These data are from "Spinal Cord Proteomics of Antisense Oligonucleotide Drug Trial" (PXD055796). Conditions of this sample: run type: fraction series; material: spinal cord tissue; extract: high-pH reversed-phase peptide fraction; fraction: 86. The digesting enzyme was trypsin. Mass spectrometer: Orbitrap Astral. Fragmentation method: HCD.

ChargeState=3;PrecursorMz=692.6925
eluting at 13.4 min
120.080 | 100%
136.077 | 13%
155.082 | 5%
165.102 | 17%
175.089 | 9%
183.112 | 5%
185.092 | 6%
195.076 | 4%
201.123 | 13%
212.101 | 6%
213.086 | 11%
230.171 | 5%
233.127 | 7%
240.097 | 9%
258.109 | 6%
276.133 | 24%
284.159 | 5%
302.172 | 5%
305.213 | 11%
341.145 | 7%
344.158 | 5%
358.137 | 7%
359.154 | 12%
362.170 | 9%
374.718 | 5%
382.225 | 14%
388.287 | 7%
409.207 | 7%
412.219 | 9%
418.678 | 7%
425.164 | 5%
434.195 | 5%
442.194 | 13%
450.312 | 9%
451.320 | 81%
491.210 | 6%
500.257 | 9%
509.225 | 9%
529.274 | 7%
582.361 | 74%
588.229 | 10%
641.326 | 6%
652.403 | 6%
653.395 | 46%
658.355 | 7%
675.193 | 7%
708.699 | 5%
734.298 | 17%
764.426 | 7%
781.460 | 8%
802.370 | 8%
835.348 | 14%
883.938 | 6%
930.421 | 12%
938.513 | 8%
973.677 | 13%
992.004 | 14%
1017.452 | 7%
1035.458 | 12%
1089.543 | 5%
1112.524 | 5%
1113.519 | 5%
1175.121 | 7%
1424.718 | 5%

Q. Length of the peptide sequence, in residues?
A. The peptide has 15 residues.

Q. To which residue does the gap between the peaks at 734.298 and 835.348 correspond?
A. The residue mass of threonine (T) is 101.048, which matches the gap of 101.050.

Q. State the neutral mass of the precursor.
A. 2075.056 Da, which is the difference m/z − 1.00728 multiplied by 3.

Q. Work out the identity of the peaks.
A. imm(F) (120.080), imm(Y) (136.077), int. IS-H2O (183.112), a(2) (185.092), b(2)-H2O (195.076), int. IS (201.123), b(2) (213.086), int. EQ-H2O (240.097), int. EQ (258.109), int. FQ (276.133), int. TIS-H2O (284.159), int. TIS (302.172), intact tag (305.213), int. TEQ-H2O (341.145), int. PYT-H2O (344.158), b(3)-H2O (358.137), int. TEQ (359.154), int. PYT (362.170), y(1) (451.320), int. PYTE (491.210), y(2) (582.361), b(5)-H2O (588.229), y(3) (653.395), b(6) (734.298), y(4)-NH3 (764.426), y(4) (781.460), b(7) (835.348), b(8)-H2O (930.421), b(9)-H2O (1017.452), b(9) (1035.458)

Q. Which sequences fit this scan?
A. DPYTEQTISLFQAMK[TMTpro]
Estimated probability: 0.99

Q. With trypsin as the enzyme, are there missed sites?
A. No missed sites.

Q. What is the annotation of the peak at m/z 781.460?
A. The ion y(4) gives the peak at m/z 781.460; it corresponds to the last 4 residues (QAMK), charge 1+.

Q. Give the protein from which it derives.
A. Plectin (PLEC, Q15149), residues 3910 to 3924.

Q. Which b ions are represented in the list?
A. b2, b6, b7 and b9.